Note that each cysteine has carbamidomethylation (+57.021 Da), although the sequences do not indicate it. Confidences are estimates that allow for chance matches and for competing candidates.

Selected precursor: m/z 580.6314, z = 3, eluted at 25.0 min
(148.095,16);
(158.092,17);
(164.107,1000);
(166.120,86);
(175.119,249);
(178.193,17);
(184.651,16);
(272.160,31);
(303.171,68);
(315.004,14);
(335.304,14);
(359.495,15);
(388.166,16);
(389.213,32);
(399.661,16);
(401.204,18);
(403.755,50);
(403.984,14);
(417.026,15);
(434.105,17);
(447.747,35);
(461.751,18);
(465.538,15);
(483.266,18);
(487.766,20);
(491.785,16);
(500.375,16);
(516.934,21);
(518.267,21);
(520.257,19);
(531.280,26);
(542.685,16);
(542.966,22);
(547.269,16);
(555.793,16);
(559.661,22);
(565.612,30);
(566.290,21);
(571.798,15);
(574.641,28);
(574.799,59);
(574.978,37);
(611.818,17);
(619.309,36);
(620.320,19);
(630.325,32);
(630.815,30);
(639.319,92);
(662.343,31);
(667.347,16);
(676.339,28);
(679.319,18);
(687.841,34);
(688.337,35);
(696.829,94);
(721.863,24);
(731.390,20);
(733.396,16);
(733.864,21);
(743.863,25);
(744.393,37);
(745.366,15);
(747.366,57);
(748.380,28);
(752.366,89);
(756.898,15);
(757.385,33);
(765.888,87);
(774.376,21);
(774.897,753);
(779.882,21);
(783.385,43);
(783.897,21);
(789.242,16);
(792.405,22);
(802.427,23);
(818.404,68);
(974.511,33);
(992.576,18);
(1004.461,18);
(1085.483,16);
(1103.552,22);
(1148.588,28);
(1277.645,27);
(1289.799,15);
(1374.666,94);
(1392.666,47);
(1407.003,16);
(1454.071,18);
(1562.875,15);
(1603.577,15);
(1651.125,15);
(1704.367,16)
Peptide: [Dimethyl]-YK[Dimethyl]DESSK[Dimethyl]AQTEVDR
Conf.: 90%
Other possibilities: -
Mods: dimethylation on the N-terminus, dimethylation on K2 and dimethylation on K7; Elemental formula: C74H122N20O28; Error: -0.8 ppm; Cleavages seen: 12 of 13; From protein: ELKS/Rab6-interacting/CAST family member 1 (Erc1, Q99MI1); Location: 747-760; Residues the ladder does not order: V12-D13
Peaks accounted for:
y(1)-NH3: 158.092
a(1): 164.107
y(1): 175.119
internal-K[Dimethyl]D: 272.160
y(3): 389.213
internal-K[Dimethyl]DE: 401.204
b(7)++: 461.751
y(8)++: 487.766
y(13)+++: 516.934
y(4): 518.267
y(9)++: 531.280
y(10)-NH3++: 566.290
y(10)++: 574.799
b(10)++: 611.818
y(5): 619.309
y(11)-H2O++: 630.325
y(11)-NH3++: 630.815
y(11)++: 639.319
b(11)-H2O++: 667.347
b(11)++: 676.339
b(5): 679.319
y(12)-H2O++: 687.841
y(12)-H2O++ isotope: 688.337
y(12)++: 696.829
y(6): 747.366
y(13)-H2O++: 765.888
b(13)-H2O++: 774.376
y(13)++: 774.897
b(13)++: 783.385
y(7): 818.404
y(8): 974.511
b(9)-H2O: 1103.552
y(10): 1148.588
y(11): 1277.645
y(12)-H2O: 1374.666
y(12): 1392.666

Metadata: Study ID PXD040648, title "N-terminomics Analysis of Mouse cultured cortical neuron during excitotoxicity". Species sampled: Mus musculus. Recorded for this sample: strain: C57BL/6; material: primary cortical neurons (embryonic, 7 days in vitro); medium: neurobasal medium with B27; extract: N-terminal peptide enrichment (TAILS); fraction: fraction 2. The enzyme used for digestion was trypsin. Fragmentation by HCD; spectra measured on LTQ Orbitrap.